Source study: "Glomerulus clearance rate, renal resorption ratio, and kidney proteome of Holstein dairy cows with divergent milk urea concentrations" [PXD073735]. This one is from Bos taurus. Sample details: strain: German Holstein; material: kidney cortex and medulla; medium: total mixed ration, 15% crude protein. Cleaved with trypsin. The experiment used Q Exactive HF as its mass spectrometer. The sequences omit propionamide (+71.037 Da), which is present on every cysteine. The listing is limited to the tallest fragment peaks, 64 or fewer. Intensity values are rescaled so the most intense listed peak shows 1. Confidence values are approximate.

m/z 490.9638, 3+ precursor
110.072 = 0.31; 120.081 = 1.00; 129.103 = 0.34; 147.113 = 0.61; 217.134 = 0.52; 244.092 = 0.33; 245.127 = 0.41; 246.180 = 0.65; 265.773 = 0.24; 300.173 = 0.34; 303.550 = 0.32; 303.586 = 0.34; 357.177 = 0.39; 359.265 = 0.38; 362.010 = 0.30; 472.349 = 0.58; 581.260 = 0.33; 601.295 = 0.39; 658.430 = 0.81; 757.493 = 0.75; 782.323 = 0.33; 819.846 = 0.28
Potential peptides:
- ENLPFIVWLLVK | 0.99
Monoisotopic mass: 1469.8646 Da; Precursor mass error: +3.4 ppm; Bonds covered: 9 of 11; From protein: Dolichol-phosphate mannosyltransferase subunit 1 (DPM1, Q1JQ93); Protein positions: 38-49; Order taken from the database: E1-N2, P4-F5
Annotation: [(120.08, "immonium F"), (129.10, "y1-H2O"), (147.11, "y1"), (217.13, "internal PF-CO"), (244.09, "b2"), (245.13, "internal PF"), (246.18, "y2"), (300.17, "internal WL"), (357.18, "b3"), (359.27, "y3"), (472.35, "y4"), (601.30, "b5"), (658.43, "y5"), (757.49, "y6")]